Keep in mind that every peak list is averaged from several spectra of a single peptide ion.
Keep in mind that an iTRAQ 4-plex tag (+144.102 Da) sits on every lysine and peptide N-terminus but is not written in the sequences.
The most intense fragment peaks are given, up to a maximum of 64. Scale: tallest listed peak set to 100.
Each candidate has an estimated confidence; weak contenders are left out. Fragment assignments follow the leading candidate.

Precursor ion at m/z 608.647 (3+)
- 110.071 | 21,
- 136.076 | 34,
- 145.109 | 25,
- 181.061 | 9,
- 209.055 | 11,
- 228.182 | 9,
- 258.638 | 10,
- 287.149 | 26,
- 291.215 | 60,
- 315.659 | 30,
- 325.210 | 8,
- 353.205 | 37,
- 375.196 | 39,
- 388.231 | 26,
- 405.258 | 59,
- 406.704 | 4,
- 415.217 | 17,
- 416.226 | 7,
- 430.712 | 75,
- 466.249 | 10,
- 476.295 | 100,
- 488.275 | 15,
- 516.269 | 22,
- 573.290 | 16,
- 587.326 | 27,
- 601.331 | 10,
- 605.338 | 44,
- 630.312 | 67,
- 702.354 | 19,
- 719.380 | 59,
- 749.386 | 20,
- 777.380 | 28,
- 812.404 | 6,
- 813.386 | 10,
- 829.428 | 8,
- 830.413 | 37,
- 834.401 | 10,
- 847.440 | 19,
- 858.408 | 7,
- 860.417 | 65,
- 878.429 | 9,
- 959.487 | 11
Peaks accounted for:
291.22 y1
405.26 y2
476.30 y3
605.34 y4
719.38 y5
847.44 y6
353.21 b2
516.27 b3
258.64 b3(2+)
573.29 b4
287.15 b4(2+)
630.31 b5
315.66 b5(2+)
777.38 b6
878.43 b7
388.23 y2-NH3
587.33 y4-H2O
702.35 y5-NH3
829.43 y6-H2O
830.41 y6-NH3
415.22 y6-H2O(2+)
860.42 b7-H2O
430.71 b7-H2O(2+)
959.49 b8-H2O
325.21 a2
488.28 a3
749.39 a6
110.07 imm(H)
136.08 imm(Y)
145.11 whole tag
Plausible peptides:
#1 AHYGGFTVQNEANK: confident, 99%
Mods: only the fixed ones
Chemical formula: C75[13C]6H122N22[15N]2O24
Calculated mass: 1822.9206 Da

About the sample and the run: The sample originates from Plasmodium falciparum. Precursor fragmentation: HCD.